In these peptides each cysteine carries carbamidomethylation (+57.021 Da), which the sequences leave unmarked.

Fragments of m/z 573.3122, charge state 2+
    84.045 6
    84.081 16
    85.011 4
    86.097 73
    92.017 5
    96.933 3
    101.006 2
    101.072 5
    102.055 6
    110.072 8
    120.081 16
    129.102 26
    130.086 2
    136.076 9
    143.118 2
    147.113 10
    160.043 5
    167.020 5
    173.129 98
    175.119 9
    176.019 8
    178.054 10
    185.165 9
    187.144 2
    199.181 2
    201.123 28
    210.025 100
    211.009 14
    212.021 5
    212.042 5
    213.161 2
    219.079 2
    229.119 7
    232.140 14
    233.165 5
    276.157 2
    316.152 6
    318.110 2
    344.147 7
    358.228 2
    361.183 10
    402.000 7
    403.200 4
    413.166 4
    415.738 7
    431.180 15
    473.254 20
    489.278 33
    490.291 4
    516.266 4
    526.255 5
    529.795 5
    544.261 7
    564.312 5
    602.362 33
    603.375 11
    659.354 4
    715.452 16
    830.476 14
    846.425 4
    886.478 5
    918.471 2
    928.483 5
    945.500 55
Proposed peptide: SIDDLIKEGR - 99%
Precursor error: +0.9 ppm
Explained intensity: 61%
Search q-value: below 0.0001
Order taken from the database: none
Assigned peaks: 175.119 y1, 232.140 y2, 361.183 y3, 489.278 y4, 602.362 y5, 715.452 y6, 358.228 y6(2+), 830.476 y7, 415.738 y7(2+), 945.500 y8, 473.254 y8(2+), 529.795 y9(2+), 201.123 b2, 316.152 b3, 431.180 b4, 544.261 b5, 413.166 b4-H2O, 526.255 b5-H2O, 173.129 a2, 516.266 a5, 564.312 precursor-H2O(2+), 229.119 internal ID, 344.147 internal IDD, 84.045 Imm-E-H2O, 84.081 Imm-K-NH3, 86.097 Imm-L/I, 102.055 Imm-E

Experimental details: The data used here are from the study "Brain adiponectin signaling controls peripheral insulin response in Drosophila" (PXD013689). The sample material stems from Drosophila melanogaster. Experimental condition: material: whole larvae lysate; extract: anti-Myc immunoprecipitation. Digest: trypsin. Acquired on Q Exactive.